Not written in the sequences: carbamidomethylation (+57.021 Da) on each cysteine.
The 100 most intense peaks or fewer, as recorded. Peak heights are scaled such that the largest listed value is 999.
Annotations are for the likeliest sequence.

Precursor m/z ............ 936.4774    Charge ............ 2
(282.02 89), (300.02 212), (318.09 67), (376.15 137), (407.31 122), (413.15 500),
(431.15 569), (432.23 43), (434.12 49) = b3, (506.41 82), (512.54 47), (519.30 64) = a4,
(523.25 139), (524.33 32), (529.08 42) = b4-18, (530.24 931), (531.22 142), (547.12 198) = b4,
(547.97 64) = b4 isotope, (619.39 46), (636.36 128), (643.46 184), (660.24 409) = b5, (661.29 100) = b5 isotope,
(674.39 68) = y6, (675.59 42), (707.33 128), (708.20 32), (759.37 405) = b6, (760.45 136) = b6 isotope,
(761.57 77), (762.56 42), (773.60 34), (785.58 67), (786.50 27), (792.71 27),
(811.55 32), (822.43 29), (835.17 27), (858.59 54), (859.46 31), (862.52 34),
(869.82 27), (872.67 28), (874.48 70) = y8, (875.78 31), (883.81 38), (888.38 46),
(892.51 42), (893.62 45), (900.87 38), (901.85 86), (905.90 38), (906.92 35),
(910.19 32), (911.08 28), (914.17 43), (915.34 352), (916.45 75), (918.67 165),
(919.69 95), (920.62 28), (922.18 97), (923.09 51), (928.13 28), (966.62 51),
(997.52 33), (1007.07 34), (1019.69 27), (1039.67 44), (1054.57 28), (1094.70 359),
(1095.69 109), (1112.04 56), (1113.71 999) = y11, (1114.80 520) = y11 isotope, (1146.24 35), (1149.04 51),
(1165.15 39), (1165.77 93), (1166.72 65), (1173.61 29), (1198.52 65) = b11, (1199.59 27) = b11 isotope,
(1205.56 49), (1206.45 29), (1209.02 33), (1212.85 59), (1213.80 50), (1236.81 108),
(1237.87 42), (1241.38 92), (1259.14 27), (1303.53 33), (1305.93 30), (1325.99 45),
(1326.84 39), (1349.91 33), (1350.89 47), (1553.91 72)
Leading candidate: [Carbamyl]-DCDILVPAAISNQITAK
Estimated probability: 90%
Monoisotopic mass: 1870.9459 Da | Precursor error: -3.0 ppm | Backbone bonds with an ion: 6 of 16 | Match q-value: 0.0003 | Protein match: Catabolic NAD-specific glutamate dehydrogenase RocG (rocG, P39633) | Residues: 295-311 | Species: Bacillus subtilis | Residues the ladder does not order: D1-D3, P7-A9, I10-S11, N12-K17

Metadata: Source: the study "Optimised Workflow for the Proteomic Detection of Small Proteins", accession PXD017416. The sample was taken from Bacillus subtilis subsp. subtilis str. 168. The sample: strain: 168 trp+; material: cells; extract: Lys-C digest; method: LTQ Orbitrap Elite, CID. Spectra were acquired by CID fragmentation. Expect fragment mass errors of up to 0.5 m/z.